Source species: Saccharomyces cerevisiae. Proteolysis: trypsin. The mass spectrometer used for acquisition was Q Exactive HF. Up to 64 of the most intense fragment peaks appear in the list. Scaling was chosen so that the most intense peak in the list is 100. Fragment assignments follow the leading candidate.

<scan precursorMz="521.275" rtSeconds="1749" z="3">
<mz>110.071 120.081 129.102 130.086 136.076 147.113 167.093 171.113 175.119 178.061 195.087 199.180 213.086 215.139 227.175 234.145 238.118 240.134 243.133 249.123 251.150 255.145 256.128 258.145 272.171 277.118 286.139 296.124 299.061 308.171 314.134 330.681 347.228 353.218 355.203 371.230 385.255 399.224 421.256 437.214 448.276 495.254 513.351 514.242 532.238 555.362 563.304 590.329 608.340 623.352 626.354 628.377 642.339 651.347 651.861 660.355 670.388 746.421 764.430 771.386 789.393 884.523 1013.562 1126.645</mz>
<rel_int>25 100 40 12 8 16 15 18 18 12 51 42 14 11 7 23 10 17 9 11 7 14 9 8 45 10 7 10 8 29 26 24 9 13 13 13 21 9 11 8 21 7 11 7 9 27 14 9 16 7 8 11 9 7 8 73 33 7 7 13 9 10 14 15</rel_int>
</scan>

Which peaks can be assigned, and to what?
imm(F) at 120.081 | y6 at 660.355 | y1-H2O at 129.102 | int(PDT) at 314.134 | y6²⁺ at 330.681 | y2 at 234.145 | y4 at 448.276 | b2-H2O at 240.134 | y1 at 147.113 | b6-H2O at 608.340 | y5 at 563.304 | b3-H2O at 353.218 | y7-H2O at 771.386 | b3 at 371.230 | y1-NH3 at 130.086 | int(PDT-H2O) at 296.124 | int(PGT-H2O) at 238.118 | y6-H2O at 642.339 | y3 at 347.228 | int(PGT) at 256.128 | int(PGTFE) at 532.238 | y7 at 789.393 | b2 at 258.145 | b6 at 626.354

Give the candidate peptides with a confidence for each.
EKIPGTFEPDTLSK, 99%

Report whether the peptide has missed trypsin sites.
Total missed: 1 (after K2).

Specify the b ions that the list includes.
b2, b3 and b6.